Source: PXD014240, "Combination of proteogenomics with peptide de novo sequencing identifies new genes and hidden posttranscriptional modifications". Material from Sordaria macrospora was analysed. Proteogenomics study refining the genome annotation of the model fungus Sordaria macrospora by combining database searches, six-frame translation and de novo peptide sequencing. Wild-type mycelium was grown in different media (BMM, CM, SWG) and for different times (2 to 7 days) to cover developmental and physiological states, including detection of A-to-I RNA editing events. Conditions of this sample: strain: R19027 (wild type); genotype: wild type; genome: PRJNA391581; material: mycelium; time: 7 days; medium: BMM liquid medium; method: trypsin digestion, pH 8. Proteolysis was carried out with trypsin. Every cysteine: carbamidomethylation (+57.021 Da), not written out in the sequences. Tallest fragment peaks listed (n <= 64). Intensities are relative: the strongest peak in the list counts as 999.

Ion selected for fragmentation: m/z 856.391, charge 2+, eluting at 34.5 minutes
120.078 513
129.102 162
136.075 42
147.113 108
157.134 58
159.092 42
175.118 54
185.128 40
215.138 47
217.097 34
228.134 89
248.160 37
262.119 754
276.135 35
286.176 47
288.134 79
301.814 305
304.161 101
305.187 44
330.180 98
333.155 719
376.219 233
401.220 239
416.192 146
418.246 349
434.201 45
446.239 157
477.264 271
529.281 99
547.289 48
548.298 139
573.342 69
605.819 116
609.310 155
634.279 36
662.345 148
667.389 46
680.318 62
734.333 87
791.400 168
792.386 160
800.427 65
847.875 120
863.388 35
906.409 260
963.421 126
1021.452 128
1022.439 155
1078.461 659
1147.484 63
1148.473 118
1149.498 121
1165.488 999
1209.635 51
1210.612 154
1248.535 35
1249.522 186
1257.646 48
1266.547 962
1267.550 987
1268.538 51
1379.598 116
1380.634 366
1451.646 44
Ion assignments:
147.113	y1 +K
248.160	y2 +T
305.187	y3 +G
376.219	y4 +A
477.264	y5 +T
548.298	y6 +A
662.345	y7 +N
791.400	y8 +E
906.409	y9 +D
1021.452	y10 +D
1078.461	y11 +G
1165.488	y12 +S
1266.547	y13 +T
262.119	b3 +GGF
333.155	b4 +A
446.239	b5 +L
547.289	b6 +T
129.102	y1-H2O
1147.484	y12-H2O
1148.473	y12-NH3
1248.535	y13-H2O
1249.522	y13-NH3
529.281	b6-H2O
418.246	a5
847.875	precursor-NH3++
157.134	int. AL-CO
185.128	int. AL
215.138	int. LT
276.135	int. GFA
286.176	int. ALT
120.078	imm F
1267.550	y13 13C
Leading candidate: GGFALTSGDDENATAGTK [0.99]
Theoretical neutral mass: 1710.7697 Da; Share of listed intensity explained: 72%; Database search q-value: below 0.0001; From protein: Cwf15/Cwc15 cell cycle control protein (SMACR_06483, A0A8S8ZIW3); Neutral mass: 1710.767 Da; Order not fixed by the main ion series: G1-F3